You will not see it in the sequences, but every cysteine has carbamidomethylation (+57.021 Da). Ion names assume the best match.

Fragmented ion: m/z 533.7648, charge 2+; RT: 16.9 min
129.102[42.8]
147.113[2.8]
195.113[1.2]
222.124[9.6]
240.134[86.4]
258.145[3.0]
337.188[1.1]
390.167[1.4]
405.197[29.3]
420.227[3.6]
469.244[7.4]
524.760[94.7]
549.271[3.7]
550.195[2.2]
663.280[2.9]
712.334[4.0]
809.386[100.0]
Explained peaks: 129.102 (y1-H2O); 147.113 (y1); 240.134 (b2-H2O); 258.145 (b2); 337.188 (b3-H2O); 390.167 (internal PYE); 405.197 (y6^2+); 420.227 (y3); 469.244 (y7^2+); 524.760 (prec-H2O^2+); 549.271 (y4); 550.195 (internal PYEC); 663.280 (internal PYECI); 712.334 (y5); 809.386 (y6)
Proposed sequence: EKPYECIK, probability 0.99
Precursor mass error: -1.3 ppm | Neutral mass: 1065.515 Da | Order not fixed by the main ion series: C6-I7

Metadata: Recorded for this sample: run type: standard. Fragmentation: HCD. Sample: chemically synthesised peptides.